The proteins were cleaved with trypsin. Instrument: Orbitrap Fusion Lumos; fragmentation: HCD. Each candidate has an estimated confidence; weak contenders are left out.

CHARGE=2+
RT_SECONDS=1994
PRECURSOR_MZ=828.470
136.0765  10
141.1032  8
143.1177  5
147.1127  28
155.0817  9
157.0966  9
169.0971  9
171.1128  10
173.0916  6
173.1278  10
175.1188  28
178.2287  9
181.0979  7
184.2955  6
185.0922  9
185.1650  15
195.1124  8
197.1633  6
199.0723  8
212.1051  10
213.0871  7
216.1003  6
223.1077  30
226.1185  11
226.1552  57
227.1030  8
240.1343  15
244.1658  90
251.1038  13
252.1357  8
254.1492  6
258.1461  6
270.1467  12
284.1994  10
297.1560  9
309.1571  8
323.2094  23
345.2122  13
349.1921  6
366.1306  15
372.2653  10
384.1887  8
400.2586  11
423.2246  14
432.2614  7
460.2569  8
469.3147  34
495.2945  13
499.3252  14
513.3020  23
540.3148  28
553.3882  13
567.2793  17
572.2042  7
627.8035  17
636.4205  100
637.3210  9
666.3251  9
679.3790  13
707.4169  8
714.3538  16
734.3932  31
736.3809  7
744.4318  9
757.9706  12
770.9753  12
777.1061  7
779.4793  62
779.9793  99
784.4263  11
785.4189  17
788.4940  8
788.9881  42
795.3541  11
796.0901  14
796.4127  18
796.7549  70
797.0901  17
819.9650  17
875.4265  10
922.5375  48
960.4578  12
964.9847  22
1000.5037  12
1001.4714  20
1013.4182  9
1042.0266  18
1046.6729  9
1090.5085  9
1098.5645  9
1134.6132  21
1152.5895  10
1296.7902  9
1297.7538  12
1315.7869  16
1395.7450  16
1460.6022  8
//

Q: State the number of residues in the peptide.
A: 15 residues.

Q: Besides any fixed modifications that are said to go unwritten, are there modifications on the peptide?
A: Yes, it bears phosphorylation on T6.

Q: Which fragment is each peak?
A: 147.1127 is y_1, 244.1658 is y_2, 345.2122 is y_3, 513.3020 is y_5, 922.5375 is y_9, 171.1128 is b_2, 284.1994 is b_3, 553.3882 is b_5, 734.3932 is b_6, 226.1552 is y_2-H2O, 495.2945 is y_5-H2O, 636.4205 is b_6-H3PO4, 1395.7450 is b_13-NH3, 143.1177 is a_2, 779.4793 is p-H3PO4++, 252.1357 is int(PAT-H2O), 270.1467 is int(PAT), 323.2094 is int(PPK), 779.9793 is p-H3PO4++ 13C

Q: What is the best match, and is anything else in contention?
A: VAIIRT(ph)PPKSPATPK - almost certain, 98%

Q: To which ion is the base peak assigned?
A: That peak, m/z 636.4205, is b_6-H3PO4: the first 6 residues (VAIIRT), charge 1+ after loss of phosphoric acid.

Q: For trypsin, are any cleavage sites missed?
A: 2 missed, following R5 and K9.

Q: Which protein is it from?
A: Microtubule-associated protein 2 (Map2, P20357), residues 1645 to 1659.

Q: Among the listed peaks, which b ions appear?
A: b2, b3, b5 and b6.